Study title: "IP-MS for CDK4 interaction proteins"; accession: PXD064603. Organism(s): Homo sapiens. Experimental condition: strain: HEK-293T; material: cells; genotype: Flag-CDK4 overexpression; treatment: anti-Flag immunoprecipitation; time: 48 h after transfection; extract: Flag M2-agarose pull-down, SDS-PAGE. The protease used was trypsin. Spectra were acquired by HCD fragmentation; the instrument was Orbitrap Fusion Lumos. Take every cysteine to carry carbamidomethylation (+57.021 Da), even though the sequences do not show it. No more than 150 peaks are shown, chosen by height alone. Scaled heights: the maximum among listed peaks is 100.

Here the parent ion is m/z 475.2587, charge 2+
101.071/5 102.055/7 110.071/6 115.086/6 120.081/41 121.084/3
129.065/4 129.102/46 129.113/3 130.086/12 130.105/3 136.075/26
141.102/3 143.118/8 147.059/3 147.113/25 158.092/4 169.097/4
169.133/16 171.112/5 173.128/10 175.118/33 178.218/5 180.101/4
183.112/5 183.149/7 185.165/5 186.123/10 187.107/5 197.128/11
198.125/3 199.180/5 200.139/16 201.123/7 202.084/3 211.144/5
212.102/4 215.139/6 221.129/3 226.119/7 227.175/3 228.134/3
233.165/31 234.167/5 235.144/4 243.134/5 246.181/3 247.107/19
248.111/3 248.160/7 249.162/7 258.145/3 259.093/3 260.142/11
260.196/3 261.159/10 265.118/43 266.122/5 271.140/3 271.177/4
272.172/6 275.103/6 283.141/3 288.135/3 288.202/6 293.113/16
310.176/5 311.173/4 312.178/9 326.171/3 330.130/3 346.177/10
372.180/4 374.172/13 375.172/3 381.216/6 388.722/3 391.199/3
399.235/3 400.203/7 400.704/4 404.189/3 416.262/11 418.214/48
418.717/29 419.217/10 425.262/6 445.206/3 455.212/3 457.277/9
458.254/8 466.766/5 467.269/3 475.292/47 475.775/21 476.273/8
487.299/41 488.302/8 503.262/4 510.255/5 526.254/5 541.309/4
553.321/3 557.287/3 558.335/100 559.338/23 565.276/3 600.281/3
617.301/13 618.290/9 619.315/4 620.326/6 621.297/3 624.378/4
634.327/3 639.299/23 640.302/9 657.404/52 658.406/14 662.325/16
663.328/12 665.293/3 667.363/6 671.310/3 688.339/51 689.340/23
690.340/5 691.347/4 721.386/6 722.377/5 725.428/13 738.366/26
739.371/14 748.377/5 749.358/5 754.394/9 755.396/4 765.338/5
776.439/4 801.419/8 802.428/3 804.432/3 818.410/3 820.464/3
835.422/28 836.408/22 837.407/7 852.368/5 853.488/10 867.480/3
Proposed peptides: {"EYVAAQLR": "high, 99%"}
Molecular formula: C42H68N12O13; Error: -0.0 ppm; Matched intensity: 28%; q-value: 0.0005; Protein: Scaffold attachment factor B2 (SAFB2, Q14151); Residues: 164-171; Species: Homo sapiens; Stretches of unproven order: none
Fragment matches:
ion	m/z
imm. Q	101.07
a1	102.06
imm. R	129.11
imm. Y	136.08
y1-NH3	158.09
y1	175.12
a2	265.12
a2 13C	266.12
int. AAQ	271.14
y2-NH3	271.18
b2-H2O	275.10
y2	288.20
b2	293.11
b3-H2O	374.17
b3-H2O 13C	375.17
y3-NH3	399.24
y3	416.26
b4-H2O	445.21
y4	487.30
y4 13C	488.30
y5-NH3	541.31
y5	558.34
y5 13C	559.34
y6	657.40
y6 13C	658.41
y7	820.46